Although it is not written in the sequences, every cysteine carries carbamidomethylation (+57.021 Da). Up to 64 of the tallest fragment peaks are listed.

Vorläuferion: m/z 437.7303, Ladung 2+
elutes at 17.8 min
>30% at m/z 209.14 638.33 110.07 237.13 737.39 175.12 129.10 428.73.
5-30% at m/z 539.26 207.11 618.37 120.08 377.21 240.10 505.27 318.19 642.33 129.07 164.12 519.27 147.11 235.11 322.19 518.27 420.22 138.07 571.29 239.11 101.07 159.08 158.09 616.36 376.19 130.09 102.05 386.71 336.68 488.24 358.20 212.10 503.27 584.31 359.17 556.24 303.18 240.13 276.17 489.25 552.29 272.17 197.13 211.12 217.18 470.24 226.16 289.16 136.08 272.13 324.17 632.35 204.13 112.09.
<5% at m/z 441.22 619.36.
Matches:
#1 HVVYSGGR (confidence 0.99)
Calculated monoisotopic mass: 873.4457 Da
Mass error: +0.4 ppm
Cleavages seen: 6 of 7
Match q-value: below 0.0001
Protein match: Mitochondrial uncoupling protein 4 (SLC25A27, O95847)
Protein positions: 98-105
Order not shown by the fragments: none
Labelled peaks: 110.07 = immonium H; 112.09 = immonium R-NH3; 136.08 = immonium Y; 158.09 = y1-NH3; 175.12 = y1; 209.14 = a2; 237.13 = b2; 272.13 = y3-NH3; 289.16 = y3; 318.19 = b3-H2O; 359.17 = y4-NH3; 376.19 = y4; 539.26 = y5; 638.33 = y6; 737.39 = y7

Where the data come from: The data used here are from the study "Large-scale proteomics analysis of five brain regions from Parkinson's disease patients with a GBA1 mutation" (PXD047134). The material is from Homo sapiens. The sample: material: brain tissue; clinical group: idiopathic Parkinson's disease. Proteolytic enzyme: trypsin. Spectra were acquired by HCD fragmentation; the instrument was Q Exactive HF.